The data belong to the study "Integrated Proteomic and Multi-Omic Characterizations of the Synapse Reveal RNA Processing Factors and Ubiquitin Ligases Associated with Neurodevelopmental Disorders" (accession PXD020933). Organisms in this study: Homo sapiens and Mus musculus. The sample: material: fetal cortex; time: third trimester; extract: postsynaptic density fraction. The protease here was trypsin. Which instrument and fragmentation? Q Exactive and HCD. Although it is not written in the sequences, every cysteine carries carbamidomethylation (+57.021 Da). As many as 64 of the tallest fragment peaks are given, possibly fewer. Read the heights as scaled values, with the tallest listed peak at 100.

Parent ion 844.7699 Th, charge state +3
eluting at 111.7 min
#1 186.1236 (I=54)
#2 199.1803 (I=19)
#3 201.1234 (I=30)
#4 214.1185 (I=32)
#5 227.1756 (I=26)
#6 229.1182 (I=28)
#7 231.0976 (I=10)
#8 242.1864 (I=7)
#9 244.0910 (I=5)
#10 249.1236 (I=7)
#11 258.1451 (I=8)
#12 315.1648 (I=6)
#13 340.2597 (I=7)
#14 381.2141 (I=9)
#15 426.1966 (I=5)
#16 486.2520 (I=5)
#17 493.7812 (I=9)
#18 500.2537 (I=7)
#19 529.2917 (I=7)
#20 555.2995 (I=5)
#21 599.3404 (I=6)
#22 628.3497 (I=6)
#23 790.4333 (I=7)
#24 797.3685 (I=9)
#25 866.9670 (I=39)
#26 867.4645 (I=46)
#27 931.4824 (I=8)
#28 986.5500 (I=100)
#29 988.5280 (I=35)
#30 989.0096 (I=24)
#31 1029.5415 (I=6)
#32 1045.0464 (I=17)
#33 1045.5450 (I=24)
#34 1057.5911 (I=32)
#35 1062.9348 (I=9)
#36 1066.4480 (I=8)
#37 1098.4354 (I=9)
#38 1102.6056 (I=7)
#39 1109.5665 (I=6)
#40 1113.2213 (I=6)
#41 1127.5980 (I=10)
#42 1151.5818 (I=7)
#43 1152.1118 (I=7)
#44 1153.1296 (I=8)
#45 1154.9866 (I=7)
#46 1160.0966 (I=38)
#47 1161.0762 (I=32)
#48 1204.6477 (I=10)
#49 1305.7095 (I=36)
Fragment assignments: 186.1236 (a2), 214.1185 (b2), 258.1451 (int SVA), 315.1648 (b3), 381.2141 (y3), 426.1966 (b4-H2O), 866.9670 (y15^2+), 867.4645 (y15^2+ 13C), 931.4824 (y16^2+), 1045.0464 (y18^2+), 1045.5450 (y18^2+ 13C), 1109.5665 (y19^2+), 1151.5818 (y20-NH3^2+), 1160.0966 (y20^2+)
Ranking:
* NVTELNEPLSNEERNLLSVAYK [90%]
Modified residues: none
Chemical formula: C109H178N30O39
Mass error: +0.4 ppm
Share of listed intensity explained: 35%
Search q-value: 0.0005
From protein: 14-3-3 protein gamma (YWHAG, P61981)
Protein positions: 29-50
Species: Homo sapiens